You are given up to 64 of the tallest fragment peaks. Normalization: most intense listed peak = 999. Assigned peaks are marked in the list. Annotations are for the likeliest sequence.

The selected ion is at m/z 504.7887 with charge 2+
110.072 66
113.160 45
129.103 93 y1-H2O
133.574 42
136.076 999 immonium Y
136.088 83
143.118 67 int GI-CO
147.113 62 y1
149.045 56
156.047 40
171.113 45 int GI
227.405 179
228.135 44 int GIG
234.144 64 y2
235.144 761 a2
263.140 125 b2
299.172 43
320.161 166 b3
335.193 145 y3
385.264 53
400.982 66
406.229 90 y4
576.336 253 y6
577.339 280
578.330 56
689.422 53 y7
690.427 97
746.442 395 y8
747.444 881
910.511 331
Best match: VYGIGLATSK
Certainty: 0.99
Next best: none
Modifications: none; Calculated mass: 1007.5651 Da; Error: -2.3 ppm; Matched intensity: 59%; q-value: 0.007; Protein: Small ribosomal subunit protein uS13 (rpsM, Q04ML3); Location: 22-31; Species: Streptococcus pneumoniae; Precursor neutral mass: 1007.563 Da; Termini: one end was not made by the enzyme; Stretches of unproven order: V1-Y2, G5-L6

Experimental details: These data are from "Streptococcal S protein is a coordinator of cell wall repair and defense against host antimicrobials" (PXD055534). Sample from Streptococcus pneumoniae D39. The study examines how the conserved streptococcal S protein (Ess) coordinates cell wall repair and modification in Streptococcus pneumoniae. Proteins interacting with the S protein were identified by GFP-Trap pull-down of a GFP-Ess fusion strain compared with a strain expressing GFP alone as a negative control, followed by LC-MS/MS. Sample conditions: strain: D39; material: cell lysate; medium: C+Y medium; time: exponential phase (OD600 0.2); extract: GFP-Trap pull-down. The sample was digested using trypsin. MS used: Orbitrap Exploris 480.